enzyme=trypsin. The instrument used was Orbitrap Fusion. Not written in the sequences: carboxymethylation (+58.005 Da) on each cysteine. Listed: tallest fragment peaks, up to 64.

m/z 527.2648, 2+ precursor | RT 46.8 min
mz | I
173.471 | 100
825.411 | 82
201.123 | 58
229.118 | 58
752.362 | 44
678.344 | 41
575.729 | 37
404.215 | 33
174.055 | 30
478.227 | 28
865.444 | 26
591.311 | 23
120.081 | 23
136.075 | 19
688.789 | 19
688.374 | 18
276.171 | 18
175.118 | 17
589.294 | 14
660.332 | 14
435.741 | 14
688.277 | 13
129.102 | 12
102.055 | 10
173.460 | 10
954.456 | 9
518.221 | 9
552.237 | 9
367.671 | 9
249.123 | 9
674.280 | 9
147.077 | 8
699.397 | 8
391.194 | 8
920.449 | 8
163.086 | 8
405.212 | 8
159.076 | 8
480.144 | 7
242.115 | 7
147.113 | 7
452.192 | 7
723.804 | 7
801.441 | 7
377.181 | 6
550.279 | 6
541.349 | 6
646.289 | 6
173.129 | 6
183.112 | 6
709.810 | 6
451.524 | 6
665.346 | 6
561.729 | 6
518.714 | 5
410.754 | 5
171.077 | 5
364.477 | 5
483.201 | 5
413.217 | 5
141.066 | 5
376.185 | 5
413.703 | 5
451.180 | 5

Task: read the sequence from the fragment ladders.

The precursor m/z of 527.2648 at charge 2+ translates to a neutral mass of 1052.515 Da.

The y ions, taken from the C-terminus, build up from water plus a proton (19.018):
y1 175.118: +156.100 = R
y3 391.194: +216.076 = a gap that could be D + T, or E + S
y4 478.227: +87.033 = S
y5 591.311: +113.084 = L/I
y6 678.344: +87.033 = S
y7 825.411: +147.067 = F
y8 954.456: +129.045 = E
MH+ minus the last y ion: 99.07 = V

For the b series, read from the N-terminus and start from a proton (1.007):
b2 229.118: +228.111 = a gap that could be D + L/I, or E + V, or M + P
b3 376.185: +147.067 = F

These steps get as far as VEFSLS[216.076]R, leaving the gaps open. Each L may be isoleucine.

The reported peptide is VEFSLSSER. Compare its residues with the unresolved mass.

216.076 = SE (calculated 216.075)
Whole peptide: calculated 1052.514 Da, measured 1052.515.

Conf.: 99%
Ions assigned: 102.055 imm(E) | 120.081 imm(F) | 175.118 y1 | 201.123 a2 | 229.118 b2 | 376.185 b3 | 391.194 y3 | 478.227 y4 | 591.311 y5 | 660.332 y6-H2O | 678.344 y6 | 825.411 y7 | 954.456 y8